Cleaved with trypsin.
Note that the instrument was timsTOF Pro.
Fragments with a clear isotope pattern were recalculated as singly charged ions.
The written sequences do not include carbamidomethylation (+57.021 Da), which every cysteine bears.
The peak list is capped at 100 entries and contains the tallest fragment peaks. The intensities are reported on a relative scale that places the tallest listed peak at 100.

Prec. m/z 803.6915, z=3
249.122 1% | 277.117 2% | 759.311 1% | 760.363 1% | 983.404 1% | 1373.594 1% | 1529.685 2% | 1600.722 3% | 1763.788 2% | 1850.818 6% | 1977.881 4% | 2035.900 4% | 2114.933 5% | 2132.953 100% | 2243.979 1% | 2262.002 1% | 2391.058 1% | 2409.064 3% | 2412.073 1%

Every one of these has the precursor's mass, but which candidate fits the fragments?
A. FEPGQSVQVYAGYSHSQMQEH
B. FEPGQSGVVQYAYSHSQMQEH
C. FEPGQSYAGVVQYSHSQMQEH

Candidate C: FEPGQSYAGVVQYSHSQMQEH. Matched b and y ions stand at 8 for A, 8 for B and 11 for C.

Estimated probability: 0.99
Peaks accounted for: [(2132.953, "y(19)"), (1850.818, "y(16)"), (2114.933, "y(19)-H2O"), (2035.900, "y(18)"), (2409.064, "p"), (1600.722, "y(14)"), (1763.788, "y(15)"), (1529.685, "y(13)"), (277.117, "b(2)"), (2262.002, "y(20)"), (983.404, "y(8)"), (249.122, "a(2)"), (2243.979, "y(20)-H2O"), (759.311, "y(6)"), (1373.594, "y(11)")]